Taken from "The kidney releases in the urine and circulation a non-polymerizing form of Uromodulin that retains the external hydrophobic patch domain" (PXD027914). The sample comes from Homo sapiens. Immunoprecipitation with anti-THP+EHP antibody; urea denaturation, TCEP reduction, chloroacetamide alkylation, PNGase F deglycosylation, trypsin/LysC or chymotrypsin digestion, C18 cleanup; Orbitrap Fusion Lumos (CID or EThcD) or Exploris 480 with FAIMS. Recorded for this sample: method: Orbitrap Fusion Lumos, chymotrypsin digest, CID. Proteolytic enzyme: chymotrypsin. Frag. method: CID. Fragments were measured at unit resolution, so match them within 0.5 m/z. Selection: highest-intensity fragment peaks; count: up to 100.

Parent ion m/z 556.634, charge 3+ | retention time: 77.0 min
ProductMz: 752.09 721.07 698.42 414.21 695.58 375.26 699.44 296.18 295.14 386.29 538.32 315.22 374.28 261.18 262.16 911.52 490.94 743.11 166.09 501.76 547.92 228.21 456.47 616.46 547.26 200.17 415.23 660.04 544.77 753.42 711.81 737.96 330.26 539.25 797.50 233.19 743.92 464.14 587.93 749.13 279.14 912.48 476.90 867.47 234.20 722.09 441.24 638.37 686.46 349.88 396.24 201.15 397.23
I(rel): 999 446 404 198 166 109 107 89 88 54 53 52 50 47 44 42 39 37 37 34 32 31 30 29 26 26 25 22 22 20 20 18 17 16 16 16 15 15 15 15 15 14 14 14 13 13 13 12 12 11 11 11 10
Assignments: 166.09 (y(1) +F); 375.26 (y(7)^2); 721.07 (y(14)^2); 228.21 (b(2) +NL); 616.46 (b(12)^2); 660.04 (b(13)^2 +S); 695.58 (b(14)^2 +A); 752.09 (b(15)^2 +L); 261.18 (y(2)-H2O); 200.17 (a(2))
Sequence: NLPGHGLETRVGSALF
Match confidence: 0.99
Could also be: nothing close
Elemental formula: C74H118N22O22 | Bond coverage: 6 of 15 | From protein: Kallistatin (SERPINA4, P29622) | Protein's organism: Homo sapiens